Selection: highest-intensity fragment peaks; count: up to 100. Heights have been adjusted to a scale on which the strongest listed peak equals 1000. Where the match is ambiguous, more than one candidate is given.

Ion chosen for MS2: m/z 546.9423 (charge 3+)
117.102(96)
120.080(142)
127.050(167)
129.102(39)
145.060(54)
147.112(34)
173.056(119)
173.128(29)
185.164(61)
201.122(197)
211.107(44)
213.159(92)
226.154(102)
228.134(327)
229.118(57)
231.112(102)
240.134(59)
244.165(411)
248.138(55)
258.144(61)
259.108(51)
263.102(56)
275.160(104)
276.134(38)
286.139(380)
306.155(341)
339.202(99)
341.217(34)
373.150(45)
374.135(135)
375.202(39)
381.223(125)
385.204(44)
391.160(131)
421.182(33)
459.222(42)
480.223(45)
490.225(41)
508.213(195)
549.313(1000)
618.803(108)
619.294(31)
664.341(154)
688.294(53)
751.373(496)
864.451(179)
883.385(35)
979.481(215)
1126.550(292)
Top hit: GDIVQFDISDPAHPK
Chance of being right: 0.99
PTMs: none
Calculated monoisotopic mass: 1637.8049 Da
Precursor mass error: +0.1 ppm
Organism: Chlamydomonas reinhardtii
Observed mass: 1637.805 Da
Residues whose order the peaks leave open: G1-D2, P11-A12
What each peak is: 147.112 (y1), 244.165 (y2), 381.223 (y3), 549.313 (y5), 275.160 (y5(2+)), 664.341 (y6), 751.373 (y7), 864.451 (y8), 979.481 (y9), 1126.550 (y10), 173.056 (b2), 286.139 (b3), 385.204 (b4), 129.102 (y1-18), 226.154 (y2-18), 618.803 (y11-18(2+)), 619.294 (y11-17(2+)), 145.060 (a2), 258.144 (a3), 173.128 (IS-28 internal), 185.164 (IV-28 internal), 201.122 (IS internal), 213.159 (IV internal), 228.134 (VQ internal), 229.118 (DI internal), 248.138 (QF-28 internal), 263.102 (FD internal), 276.134 (QF internal), 306.155 (PAH internal), 341.217 (IVQ internal), 375.202 (VQF internal), 391.160 (QFD internal), 421.182 (DPAH internal), 490.225 (VQFD internal), 120.080 (F immonium)

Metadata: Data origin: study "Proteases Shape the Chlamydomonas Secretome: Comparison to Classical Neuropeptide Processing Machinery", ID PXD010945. The sample analysed here came from Chlamydomonas reinhardtii. Experimental condition: material: soluble secretome of mating gametes; extract: SDS-PAGE gel slice, tryptic digest. Cleaved with trypsin. Source instrument: Orbitrap Fusion.